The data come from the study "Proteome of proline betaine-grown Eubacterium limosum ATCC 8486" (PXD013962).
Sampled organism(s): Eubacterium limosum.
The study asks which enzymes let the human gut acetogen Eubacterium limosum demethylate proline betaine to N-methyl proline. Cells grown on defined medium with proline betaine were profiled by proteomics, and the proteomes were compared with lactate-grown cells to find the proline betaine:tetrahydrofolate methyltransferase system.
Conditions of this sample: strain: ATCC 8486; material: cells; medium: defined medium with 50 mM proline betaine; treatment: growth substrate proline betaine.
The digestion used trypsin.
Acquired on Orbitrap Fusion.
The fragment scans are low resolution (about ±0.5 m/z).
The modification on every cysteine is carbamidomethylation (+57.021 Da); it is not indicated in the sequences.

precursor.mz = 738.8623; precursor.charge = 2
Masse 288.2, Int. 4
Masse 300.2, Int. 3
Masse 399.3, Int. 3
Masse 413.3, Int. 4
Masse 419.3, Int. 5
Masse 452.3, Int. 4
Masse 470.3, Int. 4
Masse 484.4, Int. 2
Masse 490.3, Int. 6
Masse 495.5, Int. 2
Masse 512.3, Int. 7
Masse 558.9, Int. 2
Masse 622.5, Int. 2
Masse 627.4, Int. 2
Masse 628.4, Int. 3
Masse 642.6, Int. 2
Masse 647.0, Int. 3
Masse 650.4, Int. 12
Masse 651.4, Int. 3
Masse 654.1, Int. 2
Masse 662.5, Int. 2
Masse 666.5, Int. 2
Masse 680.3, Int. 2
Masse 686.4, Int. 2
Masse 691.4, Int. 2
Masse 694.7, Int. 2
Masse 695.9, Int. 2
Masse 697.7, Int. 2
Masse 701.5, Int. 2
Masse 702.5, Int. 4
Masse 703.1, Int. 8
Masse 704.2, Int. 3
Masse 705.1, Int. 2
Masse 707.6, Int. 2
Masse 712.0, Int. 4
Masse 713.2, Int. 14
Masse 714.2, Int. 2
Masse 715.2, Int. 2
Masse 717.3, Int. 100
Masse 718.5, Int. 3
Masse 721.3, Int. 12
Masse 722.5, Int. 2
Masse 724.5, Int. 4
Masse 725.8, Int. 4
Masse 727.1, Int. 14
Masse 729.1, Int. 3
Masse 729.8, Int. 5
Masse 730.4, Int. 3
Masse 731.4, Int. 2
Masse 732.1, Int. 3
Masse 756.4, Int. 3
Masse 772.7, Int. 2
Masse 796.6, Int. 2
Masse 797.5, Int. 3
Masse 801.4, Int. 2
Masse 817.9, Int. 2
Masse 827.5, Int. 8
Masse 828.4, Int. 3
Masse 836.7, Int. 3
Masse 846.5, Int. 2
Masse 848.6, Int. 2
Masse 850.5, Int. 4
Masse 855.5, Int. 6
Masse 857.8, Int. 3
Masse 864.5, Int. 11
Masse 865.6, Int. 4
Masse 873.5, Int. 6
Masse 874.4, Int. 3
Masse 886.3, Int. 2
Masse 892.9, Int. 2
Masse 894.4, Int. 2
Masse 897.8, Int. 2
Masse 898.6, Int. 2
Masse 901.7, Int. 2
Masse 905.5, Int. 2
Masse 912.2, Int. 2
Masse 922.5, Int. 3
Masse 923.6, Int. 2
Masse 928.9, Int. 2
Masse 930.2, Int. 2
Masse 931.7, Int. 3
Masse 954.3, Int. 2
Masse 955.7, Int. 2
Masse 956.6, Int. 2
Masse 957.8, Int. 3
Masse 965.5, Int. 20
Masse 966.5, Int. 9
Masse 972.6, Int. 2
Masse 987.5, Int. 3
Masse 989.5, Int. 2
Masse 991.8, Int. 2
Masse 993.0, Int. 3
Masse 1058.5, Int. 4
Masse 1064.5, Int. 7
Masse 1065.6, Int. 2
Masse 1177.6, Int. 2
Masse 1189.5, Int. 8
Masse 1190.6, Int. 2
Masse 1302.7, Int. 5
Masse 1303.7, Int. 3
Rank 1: AIDLVDEACAMIR
Confidence: 99%
Alternatives: n/a
Elemental formula: C61H105N17O21S2; Calculated mass: 1475.7112 Da; Intensity explained: 30%; Bonds covered: 10 of 12; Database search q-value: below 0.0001; Protein match: Chaperone protein ClpB (clpB, A0ABT5UIP6); Species: Eubacterium limosum; Measured neutral mass: 1475.710 Da
What each peak is: 288.2 -> y2 +IR, 419.3 -> y3 +M, 490.3 -> y4 +A, 650.4 -> y5 +C, 721.3 -> y6 +A, 850.5 -> y7 +E, 965.5 -> y8 +D, 1064.5 -> y9 +V, 300.2 -> b3 +AID, 413.3 -> b4 +L, 512.3 -> b5 +V, 627.4 -> b6 +D, 756.4 -> b7 +E, 827.5 -> b8 +A, 987.5 -> b9 +C, 1058.5 -> b10 +A, 1189.5 -> b11 +M, 1302.7 -> b12 +I, 651.4 -> y5 13C, 722.5 -> y6 13C, 828.4 -> b8 13C, 966.5 -> y8 13C, 1065.6 -> y9 13C, 1190.6 -> b11 13C, 1303.7 -> b12 13C